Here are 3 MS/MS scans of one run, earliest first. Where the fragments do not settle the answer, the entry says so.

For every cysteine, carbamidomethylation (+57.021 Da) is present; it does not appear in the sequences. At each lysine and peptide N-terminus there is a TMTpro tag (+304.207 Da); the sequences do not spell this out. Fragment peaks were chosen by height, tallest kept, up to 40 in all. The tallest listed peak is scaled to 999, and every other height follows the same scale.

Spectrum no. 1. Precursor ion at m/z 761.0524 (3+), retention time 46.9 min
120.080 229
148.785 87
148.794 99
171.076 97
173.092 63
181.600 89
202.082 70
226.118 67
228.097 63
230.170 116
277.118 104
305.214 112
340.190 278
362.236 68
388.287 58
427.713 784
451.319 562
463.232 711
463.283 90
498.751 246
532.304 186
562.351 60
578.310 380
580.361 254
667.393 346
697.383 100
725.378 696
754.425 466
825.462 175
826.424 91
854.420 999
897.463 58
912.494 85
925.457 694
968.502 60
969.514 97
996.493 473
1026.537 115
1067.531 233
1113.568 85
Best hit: GTS[Formyl]FEAAATSGGSASSEK
Confidence: moderate
Not ruled out: GT[Formyl]SFEAAATSGGSASSEK, very weak
The peaks do not settle the modification site.
Ions assigned under the best match:
854.420 b(5)
725.378 b(4)
925.457 b(6)
451.319 y(1)
996.493 b(7)
754.425 y(4)
578.310 b(3)
667.393 y(3)
580.361 y(2)
1067.531 b(8)
120.080 imm F
825.462 y(5)
1026.537 y(8)
305.214 cleaved tag
277.118 internal FE
697.383 a(4)
969.514 y(7)
826.424 a(5)
463.283 b(2)
1113.568 y(9)
912.494 y(6)
202.082 internal SGG
362.236 b(1)
173.092 internal AT
968.502 a(7)
562.351 y(2)-H2O
897.463 a(6)

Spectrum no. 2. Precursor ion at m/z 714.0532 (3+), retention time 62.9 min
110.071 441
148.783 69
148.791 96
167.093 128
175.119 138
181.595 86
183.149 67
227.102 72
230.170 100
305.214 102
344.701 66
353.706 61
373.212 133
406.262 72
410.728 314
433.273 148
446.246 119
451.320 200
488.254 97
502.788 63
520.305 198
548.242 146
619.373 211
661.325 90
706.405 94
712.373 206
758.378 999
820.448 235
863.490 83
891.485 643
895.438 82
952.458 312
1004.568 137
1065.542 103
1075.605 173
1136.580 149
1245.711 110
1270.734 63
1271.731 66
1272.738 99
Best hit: TNVSGGAIALGHPLGGS[Formyl]GSR
Confidence: weak
Not ruled out: TNVSGGAIALGHPLGGSGS[Formyl]R, weak
The peaks do not settle the modification site.
Ions assigned under the best match:
758.378 y(8)
891.485 b(7)
110.071 imm H
952.458 y(10)
820.448 b(6)
619.373 b(3)
520.305 b(2)
1075.605 b(9)
1136.580 y(12)
548.242 y(6)
175.119 y(1)
1004.568 b(8)
1245.711 b(11)
1065.542 y(11)
305.214 cleaved tag
706.405 b(4)
661.325 y(7)
863.490 a(7)
895.438 y(9)
406.262 b(1)

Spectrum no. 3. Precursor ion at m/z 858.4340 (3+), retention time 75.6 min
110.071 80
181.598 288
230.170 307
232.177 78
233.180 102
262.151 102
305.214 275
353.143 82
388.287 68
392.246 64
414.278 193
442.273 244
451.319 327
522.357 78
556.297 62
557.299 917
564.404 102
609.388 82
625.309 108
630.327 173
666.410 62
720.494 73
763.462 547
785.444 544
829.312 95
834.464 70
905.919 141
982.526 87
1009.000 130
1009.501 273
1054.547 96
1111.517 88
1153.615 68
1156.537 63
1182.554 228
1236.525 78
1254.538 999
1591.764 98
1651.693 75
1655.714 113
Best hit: HDPSLQPWSASYDPGSAK plus a sodium ion in place of a proton (+21.982 Da), site not determined
Confidence: weak
Not ruled out: none
Ions assigned:
557.299 b(2)
763.462 y(5)
451.319 y(1)
305.214 cleaved tag
1009.501 y(16)²⁺ 13C
442.273 b(1)
414.278 a(1)
905.919 b(13)²⁺
1009.000 y(16)²⁺
1591.764 y(12)
982.526 b(6)
609.388 y(3)
110.071 imm H
522.357 y(2)
666.410 y(4)

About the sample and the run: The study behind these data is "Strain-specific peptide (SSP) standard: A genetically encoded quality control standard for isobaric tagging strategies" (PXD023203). Organism(s): Mus musculus. Experimental condition: material: liver; mixed channels: liver from 8 mouse strains (129S1/SvImJ, A/J, C57BL/6J, CAST/EiJ, NOD/ShiLtJ, NZO/HlLtJ, PWK/PhJ, WSB/EiJ). The proteins were cleaved with trypsin. Acquisition: HCD on Orbitrap Eclipse.